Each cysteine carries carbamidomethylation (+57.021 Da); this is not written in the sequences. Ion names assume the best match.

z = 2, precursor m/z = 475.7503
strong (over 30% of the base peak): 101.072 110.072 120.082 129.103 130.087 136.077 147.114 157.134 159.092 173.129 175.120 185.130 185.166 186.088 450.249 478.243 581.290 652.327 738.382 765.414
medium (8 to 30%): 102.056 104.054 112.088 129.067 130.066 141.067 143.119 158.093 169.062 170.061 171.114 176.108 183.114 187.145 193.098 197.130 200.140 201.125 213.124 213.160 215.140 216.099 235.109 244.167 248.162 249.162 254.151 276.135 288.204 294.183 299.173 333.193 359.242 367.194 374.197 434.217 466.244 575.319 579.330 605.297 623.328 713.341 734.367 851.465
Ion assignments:
imm(F): 120.082
y1: 175.120
b2: 186.088
y5: 652.327
y4: 581.290
imm(Q): 101.072
y6: 765.414
a2: 158.093
y3: 434.217
b2-NH3: 169.062
imm(R-NH3): 112.088
b3: 299.173
imm(M): 104.054
Top candidate: ANIAFQMR
Estimated probability: 99%
PTMs: none
Elemental formula: C41H67N13O11S
Calculated monoisotopic mass: 949.4804 Da
Precursor mass error: +6.0 ppm
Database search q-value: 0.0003
Neutral mass: 949.486 Da
Stretches of unproven order: A1-N2, Q6-M7
Probable second peptide in the scan: VLYTDALR (2+, m/z 475.77): b2 213.160, y2 288.204, y3 359.242, y5 575.319, y6 738.382, y7 851.465

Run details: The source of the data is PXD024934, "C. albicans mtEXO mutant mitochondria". The biological material was derived from Candida albicans. Recorded for this sample: material: isolated mitochondria; extract: FASP trypsin digest. The enzyme used for digestion was trypsin. Peptides were fragmented with HCD and the spectra were recorded on LTQ Orbitrap Elite.